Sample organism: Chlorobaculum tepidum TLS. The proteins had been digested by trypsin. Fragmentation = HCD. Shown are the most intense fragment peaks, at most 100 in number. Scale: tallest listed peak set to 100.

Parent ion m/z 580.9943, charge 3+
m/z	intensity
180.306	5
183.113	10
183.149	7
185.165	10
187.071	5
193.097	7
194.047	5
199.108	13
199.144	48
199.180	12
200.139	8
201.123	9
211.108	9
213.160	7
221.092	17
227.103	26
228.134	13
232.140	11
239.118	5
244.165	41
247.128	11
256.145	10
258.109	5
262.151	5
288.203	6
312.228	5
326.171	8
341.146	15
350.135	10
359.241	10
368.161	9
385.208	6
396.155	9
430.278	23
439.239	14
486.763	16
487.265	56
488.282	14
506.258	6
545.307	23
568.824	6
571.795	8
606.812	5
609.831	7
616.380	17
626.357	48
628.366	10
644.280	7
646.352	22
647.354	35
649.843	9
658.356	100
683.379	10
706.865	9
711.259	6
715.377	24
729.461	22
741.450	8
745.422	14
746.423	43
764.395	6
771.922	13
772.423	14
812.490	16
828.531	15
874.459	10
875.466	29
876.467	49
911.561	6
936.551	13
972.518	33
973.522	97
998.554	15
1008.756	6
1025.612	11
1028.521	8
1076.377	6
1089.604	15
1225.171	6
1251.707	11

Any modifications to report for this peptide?
Yes, it is modified: oxidation on M8.

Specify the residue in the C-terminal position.
Arginine [R].

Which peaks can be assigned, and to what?
288.203: y2
359.241: y3
488.282: y4
616.380: y5
729.461: y6
828.531: y7
1089.604: y9
545.307: y9++
609.831: y10++
658.356: y11++
715.377: y12++
771.922: y13++
199.144: b2
312.228: b3
1025.612: y9-CH4SO
1251.707: y11-CH4SO
626.357: y11-CH4SO++
649.843: y11-NH3++
683.379: y12-CH4SO++
706.865: y12-NH3++
341.146: NPE internal
772.423: y13++ isotope

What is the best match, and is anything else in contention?
- VVLNPENM[Oxidation]VIKEALR (0.99)

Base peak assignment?
The peak at m/z 658.356 is the ion y11++, which here means the last 11 residues (PENMVIKEALR), charge 2+.

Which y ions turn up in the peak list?
y2, y3, y4, y5, y6, y7, y9, y10, y11, y12 and y13.

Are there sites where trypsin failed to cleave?
1 missed: after K11.

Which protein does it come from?
arsenite-transporting ATPase (CT1939, Q8KB52), residues 207 to 221.